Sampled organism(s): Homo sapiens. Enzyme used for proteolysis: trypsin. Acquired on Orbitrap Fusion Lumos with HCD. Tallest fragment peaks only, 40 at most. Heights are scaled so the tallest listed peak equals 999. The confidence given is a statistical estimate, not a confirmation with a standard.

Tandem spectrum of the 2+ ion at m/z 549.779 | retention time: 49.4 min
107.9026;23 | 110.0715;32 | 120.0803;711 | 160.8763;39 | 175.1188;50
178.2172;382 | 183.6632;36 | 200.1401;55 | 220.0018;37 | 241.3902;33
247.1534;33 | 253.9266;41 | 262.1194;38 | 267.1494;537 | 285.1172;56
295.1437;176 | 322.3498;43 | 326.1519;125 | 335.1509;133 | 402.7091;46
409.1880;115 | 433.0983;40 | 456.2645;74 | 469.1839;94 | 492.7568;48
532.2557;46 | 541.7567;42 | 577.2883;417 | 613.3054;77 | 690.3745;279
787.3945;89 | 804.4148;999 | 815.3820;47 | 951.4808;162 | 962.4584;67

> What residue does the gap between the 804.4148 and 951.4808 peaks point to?
The two peaks differ by 147.0660; this matches phenylalanine (F), residue mass 147.0684.

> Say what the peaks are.
y(1) +R = 175.1188, y(2) +C[Carbamidomethyl] = 335.1509, y(3) +K[GG] = 577.2883, y(4) +I = 690.3745, y(5) +N = 804.4148, y(5)²⁺ = 402.7091, y(6) +F = 951.4808, b(2) +FF = 295.1437, b(3) +N = 409.1880, y(5)-NH3 = 787.3945, a(2) = 267.1494, internal-FN = 262.1194, imm. F = 120.0803

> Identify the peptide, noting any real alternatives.
FFNIK[GG]C[Carbamidomethyl]R
Confidence in the match: 0.99

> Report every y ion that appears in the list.
y1, y2, y3, y4, y5 and y6.

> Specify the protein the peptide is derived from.
C-1-tetrahydrofolate synthase, cytoplasmic (MTHFD1, P11586), residues 680 to 686 (not unique: other genes encoding it, 1).

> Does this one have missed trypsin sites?
Count: 0.

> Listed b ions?
b2 and b3.